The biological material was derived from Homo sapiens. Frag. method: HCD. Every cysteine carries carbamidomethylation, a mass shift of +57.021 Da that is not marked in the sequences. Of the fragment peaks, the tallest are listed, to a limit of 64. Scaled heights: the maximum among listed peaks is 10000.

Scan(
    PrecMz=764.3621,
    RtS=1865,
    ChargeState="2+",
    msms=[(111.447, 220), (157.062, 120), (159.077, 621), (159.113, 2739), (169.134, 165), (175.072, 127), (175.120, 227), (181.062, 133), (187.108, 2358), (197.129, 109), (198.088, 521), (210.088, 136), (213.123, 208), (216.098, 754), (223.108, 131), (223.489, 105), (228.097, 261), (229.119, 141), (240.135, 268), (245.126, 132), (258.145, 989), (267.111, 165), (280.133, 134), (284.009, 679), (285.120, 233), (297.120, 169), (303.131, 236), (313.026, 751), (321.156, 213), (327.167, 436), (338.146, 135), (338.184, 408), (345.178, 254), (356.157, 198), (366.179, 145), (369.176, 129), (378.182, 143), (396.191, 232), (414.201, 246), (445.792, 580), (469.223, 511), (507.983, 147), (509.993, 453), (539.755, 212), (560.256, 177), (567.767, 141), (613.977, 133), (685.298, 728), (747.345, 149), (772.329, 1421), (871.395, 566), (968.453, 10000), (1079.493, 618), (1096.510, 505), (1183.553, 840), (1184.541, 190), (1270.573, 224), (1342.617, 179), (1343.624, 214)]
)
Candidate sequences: {"SVASSQPVSSEMYR": "99%"}
Chemical formula: C63H102N18O24S | Theoretical neutral mass: 1526.7035 Da | Mass error: +4.0 ppm | Bond coverage: 11 of 13 | Taxon: Homo sapiens | Precursor neutral mass: 1526.710 Da | Order not shown by the fragments: S1-V2, S10-E11
Assigned peaks: y1+ 175.120, y2+ 338.184, y3+ 469.223, y5+ 685.298, y6+ 772.329, y7+ 871.395, y8+ 968.453, y9+ 1096.510, y10+ 1183.553, y11+ 1270.573, b2+ 187.108, b3+ 258.145, b4+ 345.178, y2-NH3+ 321.156, y9-NH3+ 1079.493, y9-H2O++ 539.755, b3-H2O+ 240.135, b4-H2O+ 327.167, b5-H2O+ 414.201, a2+ 159.113, SS-H2O internal 157.062, AS internal 159.077, PV-CO internal 169.134, SS internal 175.072, PV internal 197.129, SQ-H2O internal 198.088, SQ internal 216.098, SSQ-H2O internal 285.120, SSQ internal 303.131